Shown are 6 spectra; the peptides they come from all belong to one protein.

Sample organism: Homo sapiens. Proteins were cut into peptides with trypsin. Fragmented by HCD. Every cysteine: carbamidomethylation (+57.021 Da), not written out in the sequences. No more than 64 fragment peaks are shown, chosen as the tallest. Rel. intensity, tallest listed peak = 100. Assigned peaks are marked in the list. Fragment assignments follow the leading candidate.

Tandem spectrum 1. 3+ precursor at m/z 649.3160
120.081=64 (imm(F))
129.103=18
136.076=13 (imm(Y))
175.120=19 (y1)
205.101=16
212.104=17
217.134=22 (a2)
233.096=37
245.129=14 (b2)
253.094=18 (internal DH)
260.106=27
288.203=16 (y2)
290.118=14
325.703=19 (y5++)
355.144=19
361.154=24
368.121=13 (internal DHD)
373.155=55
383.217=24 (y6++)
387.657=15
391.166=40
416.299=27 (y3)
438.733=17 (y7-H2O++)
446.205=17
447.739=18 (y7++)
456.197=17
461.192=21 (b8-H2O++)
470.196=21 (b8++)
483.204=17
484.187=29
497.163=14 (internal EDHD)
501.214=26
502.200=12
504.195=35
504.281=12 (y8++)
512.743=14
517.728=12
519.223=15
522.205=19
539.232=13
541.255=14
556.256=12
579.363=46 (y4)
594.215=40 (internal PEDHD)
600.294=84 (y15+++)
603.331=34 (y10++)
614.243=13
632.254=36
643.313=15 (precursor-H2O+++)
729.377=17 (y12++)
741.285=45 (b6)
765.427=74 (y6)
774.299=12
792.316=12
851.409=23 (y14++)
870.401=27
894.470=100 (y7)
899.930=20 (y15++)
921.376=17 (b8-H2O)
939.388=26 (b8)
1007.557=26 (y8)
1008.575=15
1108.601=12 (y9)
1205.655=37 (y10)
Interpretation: FPEDHDPTIEDAYKIR
Chance of being right: 0.99

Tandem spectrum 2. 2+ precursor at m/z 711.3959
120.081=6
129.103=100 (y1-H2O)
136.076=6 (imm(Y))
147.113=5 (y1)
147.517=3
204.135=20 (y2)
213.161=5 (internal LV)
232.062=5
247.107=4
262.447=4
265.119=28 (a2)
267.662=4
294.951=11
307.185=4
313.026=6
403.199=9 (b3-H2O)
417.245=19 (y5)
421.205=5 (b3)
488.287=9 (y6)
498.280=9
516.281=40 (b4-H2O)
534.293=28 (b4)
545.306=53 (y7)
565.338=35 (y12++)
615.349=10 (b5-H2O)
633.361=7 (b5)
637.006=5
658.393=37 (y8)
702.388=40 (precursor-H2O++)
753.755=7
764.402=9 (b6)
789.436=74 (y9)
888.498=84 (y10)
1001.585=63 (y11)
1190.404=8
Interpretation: EYKLVMLGAGGVGK
Chance of being right: 0.99

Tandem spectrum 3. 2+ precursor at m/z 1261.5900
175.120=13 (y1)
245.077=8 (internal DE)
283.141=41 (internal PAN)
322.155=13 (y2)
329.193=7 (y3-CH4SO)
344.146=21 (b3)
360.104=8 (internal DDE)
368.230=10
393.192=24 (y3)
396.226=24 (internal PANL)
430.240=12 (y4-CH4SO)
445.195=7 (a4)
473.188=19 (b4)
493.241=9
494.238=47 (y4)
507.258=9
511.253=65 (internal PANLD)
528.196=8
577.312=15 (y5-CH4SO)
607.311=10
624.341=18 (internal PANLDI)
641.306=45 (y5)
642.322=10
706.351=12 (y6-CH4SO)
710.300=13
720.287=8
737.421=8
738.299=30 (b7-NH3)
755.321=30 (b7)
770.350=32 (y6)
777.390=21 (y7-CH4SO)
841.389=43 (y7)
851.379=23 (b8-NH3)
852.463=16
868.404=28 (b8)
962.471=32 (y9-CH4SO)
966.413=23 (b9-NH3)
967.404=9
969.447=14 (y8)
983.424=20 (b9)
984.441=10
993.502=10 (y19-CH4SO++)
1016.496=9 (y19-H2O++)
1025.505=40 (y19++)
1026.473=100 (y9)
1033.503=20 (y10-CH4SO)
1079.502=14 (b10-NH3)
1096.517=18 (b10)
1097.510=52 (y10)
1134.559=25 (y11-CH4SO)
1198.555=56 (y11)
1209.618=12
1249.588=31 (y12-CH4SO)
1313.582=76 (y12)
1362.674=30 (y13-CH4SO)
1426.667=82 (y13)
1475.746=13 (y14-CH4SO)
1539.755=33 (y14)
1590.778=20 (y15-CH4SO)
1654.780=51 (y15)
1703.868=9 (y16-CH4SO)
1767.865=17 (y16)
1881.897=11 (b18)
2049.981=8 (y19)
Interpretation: IDDEPANLDILDTAGQAEFTAM(ox)R
Chance of being right: 0.99

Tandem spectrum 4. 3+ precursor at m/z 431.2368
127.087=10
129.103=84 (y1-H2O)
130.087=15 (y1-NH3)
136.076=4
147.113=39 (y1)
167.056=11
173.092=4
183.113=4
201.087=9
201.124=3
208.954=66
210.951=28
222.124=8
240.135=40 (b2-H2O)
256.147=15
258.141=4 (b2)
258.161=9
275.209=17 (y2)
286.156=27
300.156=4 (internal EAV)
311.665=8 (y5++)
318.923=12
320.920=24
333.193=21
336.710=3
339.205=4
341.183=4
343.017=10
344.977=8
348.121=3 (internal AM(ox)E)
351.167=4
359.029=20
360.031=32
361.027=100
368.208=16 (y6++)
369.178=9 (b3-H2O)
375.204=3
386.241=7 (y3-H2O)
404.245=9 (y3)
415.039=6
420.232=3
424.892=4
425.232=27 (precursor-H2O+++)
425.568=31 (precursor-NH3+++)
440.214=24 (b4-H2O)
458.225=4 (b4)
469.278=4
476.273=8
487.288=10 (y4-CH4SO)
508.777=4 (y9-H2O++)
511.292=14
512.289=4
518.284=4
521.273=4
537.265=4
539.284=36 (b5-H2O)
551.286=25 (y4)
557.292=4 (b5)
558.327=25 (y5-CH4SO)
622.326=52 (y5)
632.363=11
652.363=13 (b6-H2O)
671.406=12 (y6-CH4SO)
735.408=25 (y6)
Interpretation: EKEAVLAM(ox)EKK
Chance of being right: 0.99

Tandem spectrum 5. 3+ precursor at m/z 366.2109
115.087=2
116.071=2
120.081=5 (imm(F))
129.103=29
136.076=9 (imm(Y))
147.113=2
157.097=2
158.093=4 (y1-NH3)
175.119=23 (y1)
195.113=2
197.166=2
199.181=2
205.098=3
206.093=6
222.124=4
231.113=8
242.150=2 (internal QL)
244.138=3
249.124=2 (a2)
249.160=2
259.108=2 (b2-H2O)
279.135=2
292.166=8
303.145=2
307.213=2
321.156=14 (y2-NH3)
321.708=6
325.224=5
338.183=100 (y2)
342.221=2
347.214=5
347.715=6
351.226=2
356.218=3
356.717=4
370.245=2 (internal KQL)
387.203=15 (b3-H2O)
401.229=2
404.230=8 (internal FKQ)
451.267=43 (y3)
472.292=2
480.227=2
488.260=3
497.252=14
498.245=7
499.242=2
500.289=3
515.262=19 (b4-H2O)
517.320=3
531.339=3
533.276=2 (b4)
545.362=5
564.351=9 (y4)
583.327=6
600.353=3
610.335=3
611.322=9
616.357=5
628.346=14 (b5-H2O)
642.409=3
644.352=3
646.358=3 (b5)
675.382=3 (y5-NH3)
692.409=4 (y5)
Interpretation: EFKQLIYR
Chance of being right: 0.99

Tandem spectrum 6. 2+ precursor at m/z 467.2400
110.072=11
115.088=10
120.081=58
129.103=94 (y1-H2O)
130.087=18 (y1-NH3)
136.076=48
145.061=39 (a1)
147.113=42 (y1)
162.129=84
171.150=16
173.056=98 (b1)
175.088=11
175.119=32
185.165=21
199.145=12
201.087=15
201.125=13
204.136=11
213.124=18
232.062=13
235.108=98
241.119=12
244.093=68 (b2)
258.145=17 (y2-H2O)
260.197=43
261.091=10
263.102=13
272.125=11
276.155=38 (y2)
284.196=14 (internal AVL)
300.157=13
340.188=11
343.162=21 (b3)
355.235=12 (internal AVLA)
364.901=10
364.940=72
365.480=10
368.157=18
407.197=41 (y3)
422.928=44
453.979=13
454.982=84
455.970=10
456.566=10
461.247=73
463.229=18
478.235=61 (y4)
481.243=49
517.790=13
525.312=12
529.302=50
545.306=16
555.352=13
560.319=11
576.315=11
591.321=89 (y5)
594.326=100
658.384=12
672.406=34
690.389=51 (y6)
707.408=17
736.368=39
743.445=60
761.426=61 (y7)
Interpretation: (carb)-EAVLAMEK
Chance of being right: 0.99

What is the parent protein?
GTP-binding protein Rit1 (RIT1, Q92963).

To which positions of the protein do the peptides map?
EYKLVMLGAGGVGK (21-34), FPEDHDPTIEDAYKIR (46-61), IDDEPANLDILDTAGQAEFTAMR (64-86), EFKQLIYR (113-120), EKEAVLAMEKK (186-196), EAVLAMEK (188-195).

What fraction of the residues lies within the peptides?
72 of 219 amino acid residues (33%).